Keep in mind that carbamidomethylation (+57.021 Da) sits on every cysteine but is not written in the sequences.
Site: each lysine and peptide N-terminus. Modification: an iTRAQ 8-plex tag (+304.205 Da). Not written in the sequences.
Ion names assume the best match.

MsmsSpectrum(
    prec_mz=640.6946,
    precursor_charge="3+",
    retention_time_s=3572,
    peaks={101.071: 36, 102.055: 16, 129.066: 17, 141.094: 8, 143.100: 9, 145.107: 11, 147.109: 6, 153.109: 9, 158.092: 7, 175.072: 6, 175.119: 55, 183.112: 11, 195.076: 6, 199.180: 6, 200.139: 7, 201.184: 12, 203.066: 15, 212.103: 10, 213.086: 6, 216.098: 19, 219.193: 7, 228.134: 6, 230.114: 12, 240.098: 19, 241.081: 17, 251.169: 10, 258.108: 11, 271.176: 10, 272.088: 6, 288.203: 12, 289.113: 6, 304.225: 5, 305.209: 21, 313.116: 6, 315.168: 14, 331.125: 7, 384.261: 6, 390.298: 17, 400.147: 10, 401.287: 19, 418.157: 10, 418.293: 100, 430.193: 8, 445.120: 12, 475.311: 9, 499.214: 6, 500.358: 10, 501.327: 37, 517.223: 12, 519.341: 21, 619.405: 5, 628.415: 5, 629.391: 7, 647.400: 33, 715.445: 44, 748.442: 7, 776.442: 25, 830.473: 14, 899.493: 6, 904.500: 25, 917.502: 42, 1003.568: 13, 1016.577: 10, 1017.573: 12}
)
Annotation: y1 = 175.12, y2 = 288.20, y3 = 401.29, y4 = 500.36, y5 = 628.42, y6 = 715.45, y7 = 830.47, y8 = 917.50, y9 = 1016.58, b1 = 418.29, b2 = 519.34, b3 = 647.40, b4 = 776.44, b5 = 904.50, b6 = 1003.57, y1-NH3 = 158.09, y2-NH3 = 271.18, y3-NH3 = 384.26, y8-H2O = 899.49, b2-H2O = 501.33, b3-H2O = 629.39, a1 = 390.30, a3 = 619.41, a4 = 748.44, internal SD-CO = 175.07, internal QV-CO = 200.14, internal SD = 203.07, internal TQ-H2O = 212.10, internal SQ = 216.10, internal QV = 228.13, internal TQ = 230.11, internal QE-H2O = 240.10, internal QE = 258.11, internal DSQ-H2O = 313.12, internal QVS = 315.17, internal DSQ = 331.13, internal SDSQ = 418.16, internal QVSD = 430.19, immonium Q = 101.07, immonium E = 102.06, intact tag = 305.21, y9 iso1 = 1017.57
Top hit: LTQEQVSDSQVLIR - 99%
Calculated monoisotopic mass: 1919.0631 Da
Precursor mass error: -0.6 ppm
Backbone bonds with an ion: 13 of 13
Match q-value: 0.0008
Protein: ER membrane protein complex subunit 3 (Emc3, Q5U2V8)
Order not fixed by the main ion series: none

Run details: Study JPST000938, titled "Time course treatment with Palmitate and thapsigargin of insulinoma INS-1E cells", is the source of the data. Sample from Rattus rattus. Sample details: material: INS-1E insulinoma cells; strain: INS-1E. The protease here was trypsin. MS/MS on LTQ Orbitrap Velos, fragmentation by HCD.